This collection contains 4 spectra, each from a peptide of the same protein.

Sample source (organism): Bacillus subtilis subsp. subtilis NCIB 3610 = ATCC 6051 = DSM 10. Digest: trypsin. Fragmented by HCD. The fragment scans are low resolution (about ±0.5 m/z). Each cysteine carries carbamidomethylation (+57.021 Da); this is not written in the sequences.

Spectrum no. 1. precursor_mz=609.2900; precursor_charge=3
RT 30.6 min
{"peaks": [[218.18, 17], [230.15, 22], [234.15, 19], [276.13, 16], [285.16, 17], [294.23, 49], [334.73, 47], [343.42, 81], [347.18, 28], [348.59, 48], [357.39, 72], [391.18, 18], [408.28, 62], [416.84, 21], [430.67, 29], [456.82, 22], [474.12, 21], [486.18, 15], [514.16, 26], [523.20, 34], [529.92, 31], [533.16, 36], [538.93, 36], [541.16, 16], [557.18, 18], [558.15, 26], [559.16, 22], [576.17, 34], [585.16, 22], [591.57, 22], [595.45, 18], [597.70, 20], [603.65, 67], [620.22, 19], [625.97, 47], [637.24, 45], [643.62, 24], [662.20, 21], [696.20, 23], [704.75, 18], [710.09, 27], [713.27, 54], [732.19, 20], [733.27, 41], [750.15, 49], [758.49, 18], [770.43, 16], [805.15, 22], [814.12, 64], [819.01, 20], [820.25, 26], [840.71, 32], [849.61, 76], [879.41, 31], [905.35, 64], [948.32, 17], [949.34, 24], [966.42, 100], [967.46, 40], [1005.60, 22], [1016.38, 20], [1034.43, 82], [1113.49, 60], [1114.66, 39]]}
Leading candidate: KASMGTHFSELNDNFK
Estimated confidence: 0.99
Fragment annotation: 294.23 [y2]; 408.28 [y3]; 523.20 [y4]; 637.24 [y5]; 879.41 [y7]; 966.42 [y8]; 1113.49 [y9]; 557.18 [y9++]; 625.97 [y10++]; 704.75 [y12++]; 770.43 [y13++]; 514.16 [y13+++]; 814.12 [y14++]; 849.61 [y15++]; 576.17 [b6]; 713.27 [b7]; 357.39 [b7++]; 430.67 [b8++]; 474.12 [b9++]; 538.93 [b10++]; 595.45 [b11++]; 710.09 [b13++]; 276.13 [y2-H2O]; 391.18 [y3-NH3]; 620.22 [y5-NH3]; 949.34 [y8-NH3]; 558.15 [b6-H2O]; 967.46 [y8 13C]; 1114.66 [y9 13C]

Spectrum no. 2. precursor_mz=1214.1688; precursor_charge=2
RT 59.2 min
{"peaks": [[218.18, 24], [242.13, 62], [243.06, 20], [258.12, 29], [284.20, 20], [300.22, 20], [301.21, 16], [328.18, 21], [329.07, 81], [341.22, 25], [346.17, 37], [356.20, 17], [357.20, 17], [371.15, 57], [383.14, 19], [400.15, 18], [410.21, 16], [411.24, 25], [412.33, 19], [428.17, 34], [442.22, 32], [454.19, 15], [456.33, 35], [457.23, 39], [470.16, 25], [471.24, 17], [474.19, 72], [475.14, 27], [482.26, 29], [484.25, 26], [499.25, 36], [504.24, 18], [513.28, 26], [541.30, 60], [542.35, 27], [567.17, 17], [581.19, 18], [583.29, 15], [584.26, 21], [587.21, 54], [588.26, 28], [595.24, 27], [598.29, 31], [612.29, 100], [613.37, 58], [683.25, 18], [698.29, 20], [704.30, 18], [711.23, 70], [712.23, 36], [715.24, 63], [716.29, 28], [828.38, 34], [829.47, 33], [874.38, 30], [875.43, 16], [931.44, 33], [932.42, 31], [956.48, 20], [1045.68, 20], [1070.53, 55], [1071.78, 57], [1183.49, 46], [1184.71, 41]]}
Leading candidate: AVIQEAVYGLAELNQLQIQQAK
Estimated confidence: 0.99
Fragment annotation: 218.18 [y2]; 346.17 [y3]; 474.19 [y4]; 587.21 [y5]; 715.24 [y6]; 828.38 [y7]; 956.48 [y8]; 1070.53 [y9]; 1183.49 [y10]; 284.20 [b3]; 541.30 [b5]; 612.29 [b6]; 711.23 [b7]; 874.38 [b8]; 931.44 [b9]; 328.18 [y3-H2O]; 698.29 [y6-NH3]; 595.24 [b6-NH3]; 513.28 [a5]; 584.26 [a6]; 683.25 [a7 or y12-H2O++]; 475.14 [y4 13C]; 542.35 [b5 13C]; 588.26 [y5 13C]; 712.23 [b7 13C]; 716.29 [y6 13C]; 875.43 [b8 13C]

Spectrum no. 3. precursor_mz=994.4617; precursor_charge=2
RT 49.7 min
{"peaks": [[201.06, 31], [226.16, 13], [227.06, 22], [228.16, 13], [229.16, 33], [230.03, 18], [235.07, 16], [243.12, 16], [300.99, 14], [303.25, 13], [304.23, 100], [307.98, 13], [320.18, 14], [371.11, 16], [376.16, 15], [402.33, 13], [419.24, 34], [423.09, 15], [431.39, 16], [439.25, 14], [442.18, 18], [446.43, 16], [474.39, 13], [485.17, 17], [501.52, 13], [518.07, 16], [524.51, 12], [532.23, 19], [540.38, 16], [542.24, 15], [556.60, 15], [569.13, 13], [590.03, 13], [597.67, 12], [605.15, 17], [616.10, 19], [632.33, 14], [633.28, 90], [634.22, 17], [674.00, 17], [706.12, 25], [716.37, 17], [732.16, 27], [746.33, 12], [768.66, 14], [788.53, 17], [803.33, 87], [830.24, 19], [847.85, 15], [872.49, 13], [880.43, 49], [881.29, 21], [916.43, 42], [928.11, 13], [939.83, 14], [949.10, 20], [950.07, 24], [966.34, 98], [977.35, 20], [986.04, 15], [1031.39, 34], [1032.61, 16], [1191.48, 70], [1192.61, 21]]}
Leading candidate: EVYGSNFCDIAVTLDER
Estimated confidence: 0.99
Fragment annotation: 304.23 [y2]; 419.24 [y3]; 532.23 [y4]; 633.28 [y5]; 732.16 [y6]; 803.33 [y7]; 916.43 [y8]; 1031.39 [y9]; 1191.48 [y10]; 880.43 [y15++]; 229.16 [b2]; 518.07 [b5-H2O]; 632.33 [b6-H2O]; 201.06 [a2]; 634.22 [y5 13C]; 1192.61 [y10 13C]

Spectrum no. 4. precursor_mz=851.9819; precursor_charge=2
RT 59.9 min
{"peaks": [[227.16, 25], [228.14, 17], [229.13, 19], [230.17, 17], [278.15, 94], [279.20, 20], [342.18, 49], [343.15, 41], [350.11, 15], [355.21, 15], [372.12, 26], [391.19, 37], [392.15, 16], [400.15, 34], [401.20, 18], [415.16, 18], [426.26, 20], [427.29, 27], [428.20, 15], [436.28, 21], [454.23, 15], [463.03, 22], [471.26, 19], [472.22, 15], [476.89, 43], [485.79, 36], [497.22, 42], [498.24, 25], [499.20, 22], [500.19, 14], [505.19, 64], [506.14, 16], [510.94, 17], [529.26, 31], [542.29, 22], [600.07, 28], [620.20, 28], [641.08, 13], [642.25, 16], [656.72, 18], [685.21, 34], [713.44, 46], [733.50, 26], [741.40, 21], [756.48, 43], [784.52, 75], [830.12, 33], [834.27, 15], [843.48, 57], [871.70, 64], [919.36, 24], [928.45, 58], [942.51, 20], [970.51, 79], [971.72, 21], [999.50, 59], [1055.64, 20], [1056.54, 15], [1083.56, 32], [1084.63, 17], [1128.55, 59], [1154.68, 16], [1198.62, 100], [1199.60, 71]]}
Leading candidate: TNRVTIVSVIDNLMK
Estimated confidence: 0.99
Fragment annotation: 278.15 [y2]; 391.19 [y3]; 505.19 [y4]; 620.20 [y5]; 919.36 [y8]; 372.12 [b3]; 471.26 [b4]; 685.21 [b6]; 784.52 [b7]; 436.28 [b8++]; 970.51 [b9]; 485.79 [b9++]; 1083.56 [b10]; 542.29 [b10++]; 1198.62 [b11]; 713.44 [b13++]; 355.21 [b3-NH3]; 454.23 [b4-NH3]; 942.51 [a9]; 1055.64 [a10]; 506.14 [y4 13C]; 1084.63 [b10 13C]; 1199.60 [b11 13C]

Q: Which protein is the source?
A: N-acetyl-gamma-glutamyl-phosphate reductase (argC, P23715).

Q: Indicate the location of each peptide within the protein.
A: AVIQEAVYGLAELNQLQIQQAK (121-142), KASMGTHFSELNDNFK (186-201), EVYGSNFCDIAVTLDER (285-301), TNRVTIVSVIDNLMK (302-316).

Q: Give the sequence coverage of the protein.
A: 20%, that is 70 of 345 residues.